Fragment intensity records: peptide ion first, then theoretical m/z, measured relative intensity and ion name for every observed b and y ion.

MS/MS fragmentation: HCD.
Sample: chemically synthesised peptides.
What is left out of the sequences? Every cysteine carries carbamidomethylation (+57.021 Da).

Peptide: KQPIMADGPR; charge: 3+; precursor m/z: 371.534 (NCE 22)
pk 165.100 18 = y3++
pk 175.119 135 = y1
pk 222.614 26 = y4++
pk 234.152 20 = b4++
pk 257.161 62 = b2
pk 258.132 52 = y5++
pk 272.172 86 = y2
pk 299.673 16 = b5++
pk 323.652 56 = y6++
pk 329.193 843 = y3
pk 335.191 20 = b6++
pk 354.214 74 = b3
pk 428.721 15 = y8++
pk 444.220 710 = y4
pk 467.298 993 = b4
pk 492.750 30 = y9++
pk 515.257 999 = y5
pk 598.338 349 = b5
pk 646.298 229 = y6
pk 669.375 41 = b6

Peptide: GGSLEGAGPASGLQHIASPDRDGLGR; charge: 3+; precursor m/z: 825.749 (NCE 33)
pk 115.050 14 = b2
pk 175.119 84 = y1
pk 202.082 256 = b3
pk 232.140 23 = y2
pk 315.166 86 = b4
pk 337.191 41 = y6++
pk 345.224 11 = y3
pk 402.246 574 = y4
pk 443.230 36 = y8++
pk 444.209 31 = b5
pk 486.746 38 = y9++
pk 501.230 13 = b6
pk 517.273 80 = y5
pk 522.265 80 = y10++
pk 572.267 35 = b7
pk 578.807 41 = y11++
pk 629.289 26 = b8
pk 647.337 73 = y12++
pk 673.374 145 = y6
pk 711.366 72 = y13++
pk 767.908 42 = y14++
pk 788.401 14 = y7
pk 796.419 169 = y15++
pk 839.935 235 = y16++
pk 875.453 88 = y17++
pk 885.454 20 = y8
pk 923.980 619 = y18++
pk 952.490 999 = y19++
pk 972.486 20 = y9
pk 979.988 30 = b21++
pk 988.009 270 = y20++
pk 1016.520 860 = y21++
pk 1043.523 26 = y10
pk 1081.041 324 = y22++
pk 1137.583 20 = y23++
pk 1503.755 32 = b17

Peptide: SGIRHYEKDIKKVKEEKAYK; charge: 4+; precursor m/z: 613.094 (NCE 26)
pk 147.113 633 = y1
pk 258.145 85 = b3
pk 276.156 113 = b5++
pk 310.176 232 = y2
pk 357.688 198 = b6++
pk 381.213 140 = y3
pk 414.246 82 = b4
pk 422.209 612 = b7++
pk 443.242 122 = b11+++
pk 448.248 230 = y7++
pk 455.282 103 = y11+++
pk 485.940 372 = b12+++
pk 486.257 635 = b8++
pk 497.782 112 = y8++
pk 518.963 453 = b13+++
pk 536.322 122 = y13+++
pk 543.770 649 = b9++
pk 551.305 469 = b5
pk 561.662 756 = b14+++
pk 561.830 169 = y9++
pk 600.312 279 = b10++
pk 604.676 260 = b15+++
pk 625.877 157 = y10++
pk 633.691 443 = y15+++
pk 638.351 218 = y5
pk 647.690 154 = b16+++
pk 664.359 303 = b11++
pk 682.419 440 = y11++
pk 690.388 308 = b17+++
pk 714.067 396 = b18+++
pk 728.407 230 = b12++
pk 731.411 201 = y17+++
pk 739.932 511 = y12++
pk 767.393 543 = y6
pk 768.422 999 = b19+++
pk 769.106 687 = y18+++
pk 777.941 306 = b13++
pk 843.411 633 = b7
pk 868.501 218 = y14++
pk 895.488 212 = y7
pk 994.557 173 = y8
pk 1086.533 169 = b9

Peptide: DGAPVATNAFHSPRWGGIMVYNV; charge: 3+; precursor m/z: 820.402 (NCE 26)
pk 118.086 71 = y1
pk 173.056 313 = b2
pk 232.129 542 = y2
pk 244.093 230 = b3
pk 341.146 55 = b4
pk 395.193 203 = y3
pk 612.299 36 = b7
pk 633.299 55 = b13++
pk 861.411 49 = b17++
pk 917.953 207 = b18++
pk 974.978 95 = y17++
pk 983.473 710 = b19++
pk 1010.497 52 = y18++
pk 1033.007 999 = b20++
pk 1081.506 66 = b11
pk 1108.557 321 = y20++
pk 1114.539 498 = b21++
pk 1171.560 132 = b22++

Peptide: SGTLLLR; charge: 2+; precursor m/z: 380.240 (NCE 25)
pk 145.061 129 = b2
pk 175.119 125 = y1
pk 246.108 165 = b3
pk 257.689 86 = y4++
pk 288.203 267 = y2
pk 308.213 34 = y5++
pk 336.724 2 = y6++
pk 359.193 26 = b4
pk 401.287 999 = y3
pk 472.277 8 = b5
pk 514.371 717 = y4
pk 615.419 290 = y5
pk 672.440 152 = y6

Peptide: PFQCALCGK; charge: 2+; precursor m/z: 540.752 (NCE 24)
pk 147.113 47 = y1
pk 204.134 158 = y2
pk 245.128 524 = b2
pk 364.165 272 = y3
pk 373.187 327 = b3
pk 418.691 110 = y7++
pk 477.249 115 = y4
pk 492.225 207 = y8++
pk 533.218 74 = b4
pk 548.286 169 = y5
pk 604.255 89 = b5
pk 708.317 565 = y6
pk 717.339 108 = b6
pk 836.375 999 = y7
pk 877.370 68 = b7
pk 934.391 20 = b8
pk 983.444 486 = y8

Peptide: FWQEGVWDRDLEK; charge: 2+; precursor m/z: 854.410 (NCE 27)
pk 147.113 416 = y1
pk 276.155 271 = y2
pk 334.155 999 = b2
pk 389.239 337 = y3
pk 462.214 431 = b3
pk 591.256 321 = b4
pk 660.367 671 = y5
pk 687.836 952 = y11++
pk 747.346 210 = b6
pk 775.394 364 = y6
pk 780.876 650 = y12++
pk 781.357 512 = b12++
pk 961.474 883 = y7
pk 1060.542 130 = y8
pk 1117.564 930 = y9
pk 1246.606 913 = y10
pk 1319.580 422 = b10
pk 1374.665 604 = y11
pk 1432.664 403 = b11
pk 1561.707 455 = b12

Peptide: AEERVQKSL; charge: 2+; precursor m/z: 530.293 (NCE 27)
pk 132.102 44 = y1
pk 201.087 170 = b2
pk 219.134 484 = y2
pk 330.130 29 = b3
pk 347.229 180 = y3
pk 357.182 21 = b6++
pk 365.732 42 = y6++
pk 421.230 280 = b7++
pk 430.253 420 = y7++
pk 464.746 999 = b8++
pk 475.287 47 = y4
pk 486.231 73 = b4
pk 494.775 56 = y8++
pk 585.299 138 = b5
pk 713.358 664 = b6
pk 841.453 767 = b7
pk 859.500 110 = y7
pk 928.485 16 = b8
pk 988.542 16 = y8